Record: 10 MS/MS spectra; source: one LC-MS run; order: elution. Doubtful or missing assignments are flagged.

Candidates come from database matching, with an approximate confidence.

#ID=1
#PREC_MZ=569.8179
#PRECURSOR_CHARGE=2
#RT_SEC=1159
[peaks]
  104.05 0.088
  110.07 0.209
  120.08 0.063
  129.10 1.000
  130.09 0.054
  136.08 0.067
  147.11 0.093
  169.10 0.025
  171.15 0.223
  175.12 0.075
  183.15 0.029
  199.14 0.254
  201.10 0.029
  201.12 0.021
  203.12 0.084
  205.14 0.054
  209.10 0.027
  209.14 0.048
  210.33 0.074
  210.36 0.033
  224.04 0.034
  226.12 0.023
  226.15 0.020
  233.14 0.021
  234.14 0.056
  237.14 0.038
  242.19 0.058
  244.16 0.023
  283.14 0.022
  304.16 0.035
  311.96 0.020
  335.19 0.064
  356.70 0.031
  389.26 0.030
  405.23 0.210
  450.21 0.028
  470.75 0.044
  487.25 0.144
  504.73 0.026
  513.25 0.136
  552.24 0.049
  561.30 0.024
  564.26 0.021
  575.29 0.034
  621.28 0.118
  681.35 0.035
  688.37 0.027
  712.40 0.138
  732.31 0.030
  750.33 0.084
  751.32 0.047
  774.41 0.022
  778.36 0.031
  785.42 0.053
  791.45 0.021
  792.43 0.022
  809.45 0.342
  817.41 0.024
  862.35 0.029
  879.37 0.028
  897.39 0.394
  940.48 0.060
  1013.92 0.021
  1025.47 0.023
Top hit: VVMPPKPNEK
Assignment confidence: 99%
Molecular formula: C51H87N13O14S
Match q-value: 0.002
Residues whose order the peaks leave open: P5-K6, P7-E9
Peak labels: y1-H2O 129.10; y7 809.45; b2 199.14; a2 171.15; y7++ 405.23; y4 487.25; y6 712.40; y1 147.11; immonium M 104.05; y8 940.48; y1-NH3 130.09; y8++ 470.75; y6++ 356.70; parent-NH3++ 561.30; y7-NH3 792.43
Apparently also in the isolation window: IKFEGNDTSK (2+), giving y2 234.14; b2 242.19; y3 335.19; b3 389.26; y5 564.26; y6 621.28; y7 750.33; y8 897.39

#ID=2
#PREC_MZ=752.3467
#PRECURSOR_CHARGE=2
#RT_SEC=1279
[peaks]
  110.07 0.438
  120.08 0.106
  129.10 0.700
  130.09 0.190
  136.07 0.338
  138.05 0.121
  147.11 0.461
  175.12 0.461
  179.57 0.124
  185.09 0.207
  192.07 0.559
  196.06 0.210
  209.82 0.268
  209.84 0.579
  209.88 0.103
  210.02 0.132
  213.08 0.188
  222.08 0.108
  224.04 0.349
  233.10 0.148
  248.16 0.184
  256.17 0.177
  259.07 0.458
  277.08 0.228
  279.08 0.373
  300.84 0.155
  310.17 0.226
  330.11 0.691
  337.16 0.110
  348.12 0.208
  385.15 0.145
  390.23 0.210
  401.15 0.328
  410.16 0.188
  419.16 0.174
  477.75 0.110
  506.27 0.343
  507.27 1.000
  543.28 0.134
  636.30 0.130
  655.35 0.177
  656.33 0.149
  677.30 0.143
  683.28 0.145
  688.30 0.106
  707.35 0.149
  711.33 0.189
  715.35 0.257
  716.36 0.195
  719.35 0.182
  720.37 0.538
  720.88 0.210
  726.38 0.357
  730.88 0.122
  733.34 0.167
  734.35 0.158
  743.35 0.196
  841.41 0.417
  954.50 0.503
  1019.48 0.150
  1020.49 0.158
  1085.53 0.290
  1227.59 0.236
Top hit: EM[+15.9949]AAMLDAHQAATK
Assignment confidence: 99%
Molecular formula: C61H102N18O22S2
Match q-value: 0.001
Residues whose order the peaks leave open: E1-M2, H9-Q10
Peak labels: y1-H2O 129.10; b3-H2O 330.11; y9 954.50; y1 147.11; b2-H2O 259.07; immonium H 110.07; y8 841.41; y7 726.38; b4-H2O 401.15; y10 1085.53; b2 277.08; y4 390.23; b3 348.12; parent-H2O++ 743.35; y1-NH3 130.09; b2-CH4SO 213.08; y2 248.16; y6 655.35; b4 419.16; y9++ 477.75

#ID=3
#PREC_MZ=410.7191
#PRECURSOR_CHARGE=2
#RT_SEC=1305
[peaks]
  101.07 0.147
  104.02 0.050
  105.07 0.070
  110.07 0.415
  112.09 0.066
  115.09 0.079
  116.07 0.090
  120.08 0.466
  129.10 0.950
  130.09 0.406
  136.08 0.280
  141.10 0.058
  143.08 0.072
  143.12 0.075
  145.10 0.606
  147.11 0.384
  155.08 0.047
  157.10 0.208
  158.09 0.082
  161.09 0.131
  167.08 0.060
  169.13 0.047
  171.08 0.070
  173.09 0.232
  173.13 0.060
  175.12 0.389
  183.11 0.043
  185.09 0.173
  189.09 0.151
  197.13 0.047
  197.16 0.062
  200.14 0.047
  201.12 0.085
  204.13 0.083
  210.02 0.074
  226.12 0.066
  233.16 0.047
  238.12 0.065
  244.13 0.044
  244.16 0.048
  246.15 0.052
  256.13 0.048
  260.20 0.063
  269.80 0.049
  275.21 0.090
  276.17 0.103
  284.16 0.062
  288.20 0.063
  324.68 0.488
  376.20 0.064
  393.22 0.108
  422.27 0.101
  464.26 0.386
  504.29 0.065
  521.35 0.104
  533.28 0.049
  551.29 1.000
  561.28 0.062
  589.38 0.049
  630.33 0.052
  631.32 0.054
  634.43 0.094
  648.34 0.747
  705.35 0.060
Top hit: TAPSAFAR
Assignment confidence: 99%
Molecular formula: C36H57N11O11
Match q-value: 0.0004
Residues whose order the peaks leave open: T1-A2
Peak labels: y5 551.29; y6 648.34; a2 145.10; y6++ 324.68; immonium F 120.08; y1 175.12; y4 464.26; b2 173.09; int. PS-CO 157.10; int. PS 185.09; y3 393.22; y1-NH3 158.09; immonium R-NH3 112.09; int. APS-H2O 238.12; y3-NH3 376.20; int. PS-H2O 167.08; y6-NH3 631.32; y2 246.15; y6-H2O 630.33; y5-H2O 533.28; int. APS 256.13; b2-H2O 155.08

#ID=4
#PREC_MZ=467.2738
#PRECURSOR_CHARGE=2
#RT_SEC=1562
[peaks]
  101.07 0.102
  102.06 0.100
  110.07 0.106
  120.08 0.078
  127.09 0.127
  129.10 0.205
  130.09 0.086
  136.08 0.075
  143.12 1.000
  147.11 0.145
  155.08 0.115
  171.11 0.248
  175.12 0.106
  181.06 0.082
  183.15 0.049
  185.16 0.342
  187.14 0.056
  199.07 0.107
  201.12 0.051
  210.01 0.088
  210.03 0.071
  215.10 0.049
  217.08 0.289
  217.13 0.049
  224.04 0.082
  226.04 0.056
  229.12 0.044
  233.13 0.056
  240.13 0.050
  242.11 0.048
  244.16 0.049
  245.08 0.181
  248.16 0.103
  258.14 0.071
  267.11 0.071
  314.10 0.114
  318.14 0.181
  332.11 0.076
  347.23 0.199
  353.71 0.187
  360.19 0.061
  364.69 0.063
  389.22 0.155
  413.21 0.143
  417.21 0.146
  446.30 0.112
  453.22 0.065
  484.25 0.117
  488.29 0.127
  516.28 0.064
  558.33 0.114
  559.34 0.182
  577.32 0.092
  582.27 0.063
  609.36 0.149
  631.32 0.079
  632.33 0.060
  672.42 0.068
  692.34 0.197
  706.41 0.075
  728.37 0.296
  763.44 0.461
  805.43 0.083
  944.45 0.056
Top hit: AVGPYVVTK
Assignment confidence: 99%
Molecular formula: C44H72N10O12
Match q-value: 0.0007
Residues whose order the peaks leave open: A1-V2
Peak labels: a2 143.12; y7 763.44; b2 171.11; y1-H2O 129.10; y3 347.23; y6++ 353.71; int. GPY 318.14; y5 609.36; int. VGPY 417.21; y1 147.11; y4 446.30; y2 248.16; y1-NH3 130.09; immonium Y 136.08; y6 706.41; int. PYV 360.19
Apparently also in the isolation window: LVDESEPFAHEK (3+), giving y3 413.21; y4 484.25; y5 631.32; y6 728.37; y8 944.45

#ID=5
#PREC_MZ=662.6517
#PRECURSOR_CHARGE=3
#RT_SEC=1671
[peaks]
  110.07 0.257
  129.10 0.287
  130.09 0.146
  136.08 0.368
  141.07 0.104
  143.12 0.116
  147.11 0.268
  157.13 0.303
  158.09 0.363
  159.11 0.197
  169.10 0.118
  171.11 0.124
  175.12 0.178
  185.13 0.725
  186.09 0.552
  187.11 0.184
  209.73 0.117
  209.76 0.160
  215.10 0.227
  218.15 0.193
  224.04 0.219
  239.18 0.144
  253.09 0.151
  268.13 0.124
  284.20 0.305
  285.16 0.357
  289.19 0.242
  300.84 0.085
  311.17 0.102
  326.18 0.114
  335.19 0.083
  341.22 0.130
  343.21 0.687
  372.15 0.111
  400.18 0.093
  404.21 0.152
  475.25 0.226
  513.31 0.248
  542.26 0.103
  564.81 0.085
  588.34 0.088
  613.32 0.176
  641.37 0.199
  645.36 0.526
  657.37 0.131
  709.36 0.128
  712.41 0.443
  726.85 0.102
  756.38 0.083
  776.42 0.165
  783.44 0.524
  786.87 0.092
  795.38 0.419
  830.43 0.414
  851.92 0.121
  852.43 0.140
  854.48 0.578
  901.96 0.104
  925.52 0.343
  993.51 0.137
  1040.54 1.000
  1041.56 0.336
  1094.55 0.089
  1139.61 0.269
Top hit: VDVDAGLSHSNDPGSSITSK
Assignment confidence: 60%
Peak labels: y1-H2O 129.10; y1 147.11; immonium H 110.07; b2 215.10; a2 187.11; y8 776.42; y1-NH3 130.09; y3 335.19
Apparently also in the isolation window: NAVDAAAAQGIPAR (2+), giving y1 175.12; b2 186.09; b3 285.16; y3 343.21; b4 400.18; y5 513.31; b6 542.26; y6 641.37; y7 712.41; y8 783.44; y9 854.48; y10 925.52; y11 1040.54; y12 1139.61

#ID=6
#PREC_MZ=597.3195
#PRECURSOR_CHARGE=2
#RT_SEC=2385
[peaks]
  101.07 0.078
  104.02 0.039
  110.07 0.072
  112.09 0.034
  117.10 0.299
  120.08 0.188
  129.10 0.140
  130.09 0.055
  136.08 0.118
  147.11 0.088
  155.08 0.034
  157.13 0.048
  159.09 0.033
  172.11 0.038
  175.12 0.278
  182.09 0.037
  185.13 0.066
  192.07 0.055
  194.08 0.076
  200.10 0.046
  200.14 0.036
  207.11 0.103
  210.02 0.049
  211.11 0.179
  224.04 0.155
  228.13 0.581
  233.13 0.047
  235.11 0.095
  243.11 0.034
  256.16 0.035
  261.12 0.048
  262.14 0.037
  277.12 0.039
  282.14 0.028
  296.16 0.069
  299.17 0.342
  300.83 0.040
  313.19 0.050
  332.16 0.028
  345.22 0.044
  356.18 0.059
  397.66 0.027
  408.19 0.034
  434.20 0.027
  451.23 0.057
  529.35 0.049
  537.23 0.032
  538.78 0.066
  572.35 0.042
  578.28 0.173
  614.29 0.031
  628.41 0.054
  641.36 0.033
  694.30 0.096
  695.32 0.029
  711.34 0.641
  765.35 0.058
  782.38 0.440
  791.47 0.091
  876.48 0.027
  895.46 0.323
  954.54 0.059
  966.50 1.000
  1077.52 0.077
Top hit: VQALAPYFER
Assignment confidence: 99%
Molecular formula: C56H84N14O15
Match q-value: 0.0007
Residues whose order the peaks leave open: V1-Q2, F8-E9
Peak labels: y8 966.50; y5 711.34; b2 228.13; y6 782.38; b3 299.17; y7 895.46; y1 175.12; immonium F 120.08; b2-NH3 211.11; immonium Y 136.08; immonium Q 101.07; y9-NH3 1077.52; y9-H2O++ 538.78; int. AL 185.13; y5++ 356.18; y6-NH3 765.35; y3 451.23; int. QAL 313.19; int. AL-CO 157.13; int. PY 261.12; int. PY-CO 233.13; int. QA 200.10; int. FE 277.12; int. QA-CO 172.11; a2 200.14; int. ALA 256.16; immonium R-NH3 112.09; y4 614.29; b3-NH3 282.14; int. APY 332.16; y3-NH3 434.20

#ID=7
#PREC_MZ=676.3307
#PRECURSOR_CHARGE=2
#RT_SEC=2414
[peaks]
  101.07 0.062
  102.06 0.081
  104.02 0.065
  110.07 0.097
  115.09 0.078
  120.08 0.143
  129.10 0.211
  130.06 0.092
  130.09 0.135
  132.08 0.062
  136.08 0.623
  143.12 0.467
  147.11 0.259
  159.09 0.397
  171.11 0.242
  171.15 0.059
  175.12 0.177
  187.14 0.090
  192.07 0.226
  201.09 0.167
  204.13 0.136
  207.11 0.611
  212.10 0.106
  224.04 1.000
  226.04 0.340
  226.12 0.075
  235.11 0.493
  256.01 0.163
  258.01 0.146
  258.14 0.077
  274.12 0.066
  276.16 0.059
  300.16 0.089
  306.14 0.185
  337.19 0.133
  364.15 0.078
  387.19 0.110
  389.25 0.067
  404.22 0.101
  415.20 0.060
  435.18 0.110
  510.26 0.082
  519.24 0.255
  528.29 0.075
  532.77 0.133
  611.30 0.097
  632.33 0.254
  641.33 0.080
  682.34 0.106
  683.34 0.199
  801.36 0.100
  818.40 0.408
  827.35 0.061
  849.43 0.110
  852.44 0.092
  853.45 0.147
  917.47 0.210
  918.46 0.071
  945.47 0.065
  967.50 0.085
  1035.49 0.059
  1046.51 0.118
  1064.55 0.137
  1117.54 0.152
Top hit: AYAEVWLDQEK
Assignment confidence: 99%
Molecular formula: C62H90N14O20
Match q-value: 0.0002
Residues whose order the peaks leave open: A1-Y2
Peak labels: immonium Y 136.08; a2 207.11; b2 235.11; y6 818.40; immonium W 159.09; y1 147.11; y4 519.24; y5 632.33; y1-H2O 129.10; y7 917.47; b3 306.14; int. AE 201.09; y9 1117.54; y1-NH3 130.09; y8 1046.51; b4 435.18; y3-NH3 387.19; y3 404.22; int. AEV 300.16; immonium E 102.06; int. YAE 364.15; y2-H2O 258.14; immonium Q 101.07; int. EVW 415.20; y2 276.16

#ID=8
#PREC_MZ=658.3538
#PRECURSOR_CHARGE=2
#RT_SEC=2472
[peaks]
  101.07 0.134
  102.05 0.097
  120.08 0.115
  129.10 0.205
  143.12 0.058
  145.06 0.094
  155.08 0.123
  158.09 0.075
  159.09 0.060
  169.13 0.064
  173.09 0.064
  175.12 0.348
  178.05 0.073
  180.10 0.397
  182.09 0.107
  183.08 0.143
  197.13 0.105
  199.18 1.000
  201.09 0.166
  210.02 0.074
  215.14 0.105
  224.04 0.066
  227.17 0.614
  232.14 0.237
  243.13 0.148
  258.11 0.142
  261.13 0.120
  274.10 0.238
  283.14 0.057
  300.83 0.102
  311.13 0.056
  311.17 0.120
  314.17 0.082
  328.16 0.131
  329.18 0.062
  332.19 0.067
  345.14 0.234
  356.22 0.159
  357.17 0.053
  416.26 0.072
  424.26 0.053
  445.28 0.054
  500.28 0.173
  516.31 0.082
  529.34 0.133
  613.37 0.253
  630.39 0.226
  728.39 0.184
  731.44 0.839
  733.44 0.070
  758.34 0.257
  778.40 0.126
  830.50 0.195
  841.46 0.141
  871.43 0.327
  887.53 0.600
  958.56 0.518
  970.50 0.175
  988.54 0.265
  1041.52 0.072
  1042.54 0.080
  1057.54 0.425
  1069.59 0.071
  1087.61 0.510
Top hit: QAQPLFDALGQK
Assignment confidence: 90%
Molecular formula: C59H94N16O18
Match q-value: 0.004
Residues whose order the peaks leave open: Q1-Q3, P4-L5, F6-D7, G10-K12
Peak labels: b8 871.43; y9 988.54; y1-H2O 129.10; b2-NH3 183.08; a1 101.07; b3 328.16; y7 778.40; immonium F 120.08; b2-H2O 182.09; y5 516.31; y3 332.19; b3-NH3 311.13; y4 445.28
Apparently also in the isolation window: LLEAGVTTIQLR (2+), giving y1 175.12; b2 227.17; b3 356.22; y3 416.26; y4 529.34; y5 630.39; y6 731.44; y7 830.50; y8 887.53; y9 958.56; y10 1087.61

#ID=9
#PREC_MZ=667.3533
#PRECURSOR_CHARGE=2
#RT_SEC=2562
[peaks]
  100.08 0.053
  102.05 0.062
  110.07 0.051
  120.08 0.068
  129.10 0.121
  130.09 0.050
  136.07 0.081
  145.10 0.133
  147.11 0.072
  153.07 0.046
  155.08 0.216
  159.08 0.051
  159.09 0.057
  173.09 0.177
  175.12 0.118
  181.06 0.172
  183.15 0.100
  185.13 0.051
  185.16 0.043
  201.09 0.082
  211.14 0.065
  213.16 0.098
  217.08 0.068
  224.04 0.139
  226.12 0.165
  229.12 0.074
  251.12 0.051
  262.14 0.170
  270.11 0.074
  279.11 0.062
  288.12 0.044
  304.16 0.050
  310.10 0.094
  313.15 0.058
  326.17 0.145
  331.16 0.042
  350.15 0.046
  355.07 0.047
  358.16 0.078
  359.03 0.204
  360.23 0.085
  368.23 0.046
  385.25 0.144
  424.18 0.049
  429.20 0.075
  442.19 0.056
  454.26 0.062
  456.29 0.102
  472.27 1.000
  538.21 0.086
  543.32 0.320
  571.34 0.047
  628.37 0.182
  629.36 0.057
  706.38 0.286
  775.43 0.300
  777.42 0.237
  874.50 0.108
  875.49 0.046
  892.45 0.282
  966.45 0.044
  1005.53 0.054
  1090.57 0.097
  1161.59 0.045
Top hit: ATASEVFGVPLDK
Assignment confidence: 99%
Molecular formula: C60H96N14O20
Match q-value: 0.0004
Residues whose order the peaks leave open: A1-T2, P10-L11
Peak labels: y4 472.27; y7 775.43; b2-H2O 155.08; y6 628.37; b2 173.09; y2 262.14; b3-H2O 226.12; int. PLD 326.17; a2 145.10; y1-H2O 129.10; y8 874.50; int. PL-CO 183.15; y10 1090.57; int. EV 229.12; int. ASE-H2O 270.11; y1 147.11; immonium F 120.08; int. SE 217.08; int. PL 211.14; y4-H2O 454.26; immonium E 102.05; b4-H2O 313.15; b5-H2O 442.19; int. AS 159.08; y1-NH3 130.09; int. VFG 304.16; y5 571.34; int. ASE 288.12; b4 331.16

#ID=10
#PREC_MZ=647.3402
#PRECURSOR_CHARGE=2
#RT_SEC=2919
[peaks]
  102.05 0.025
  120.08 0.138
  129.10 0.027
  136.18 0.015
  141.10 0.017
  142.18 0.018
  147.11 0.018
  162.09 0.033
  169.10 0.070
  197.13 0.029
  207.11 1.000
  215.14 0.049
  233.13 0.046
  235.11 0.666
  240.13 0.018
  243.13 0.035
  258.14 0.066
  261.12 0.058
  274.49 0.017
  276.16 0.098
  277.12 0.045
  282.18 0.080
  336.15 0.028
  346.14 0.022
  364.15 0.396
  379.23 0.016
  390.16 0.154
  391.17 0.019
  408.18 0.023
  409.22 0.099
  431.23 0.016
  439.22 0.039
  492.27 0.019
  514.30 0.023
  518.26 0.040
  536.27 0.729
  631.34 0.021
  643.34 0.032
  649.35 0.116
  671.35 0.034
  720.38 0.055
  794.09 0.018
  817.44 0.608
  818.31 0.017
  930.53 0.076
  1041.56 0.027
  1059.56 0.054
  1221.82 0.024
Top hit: SFELPALPYEK
Assignment confidence: 99%
Molecular formula: C62H92N12O18
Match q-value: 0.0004
Residues whose order the peaks leave open: S1-F2
Peak labels: a2 207.11; y4 536.27; b2 235.11; y7 817.44; b3 364.15; int. PYE 390.16; immonium F 120.08; y5 649.35; y7++ 409.22; y2 276.16; int. LPA 282.18; y8 930.53; int. PA 169.10; y2-H2O 258.14; int. PY 261.12; y6 720.38; int. EL-CO 215.14; int. PY-CO 233.13; int. FE 277.12; y4-H2O 518.26; y3 439.22; int. EL 243.13; a3 336.15; y1-H2O 129.10; y9-H2O 1041.56; immonium E 102.05; b3-H2O 346.14; y5-H2O 631.34; y1 147.11; int. PA-CO 141.10; int. PALP 379.23

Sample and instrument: The peptides come from proteins digested with trypsin. Measured on Q Exactive HF.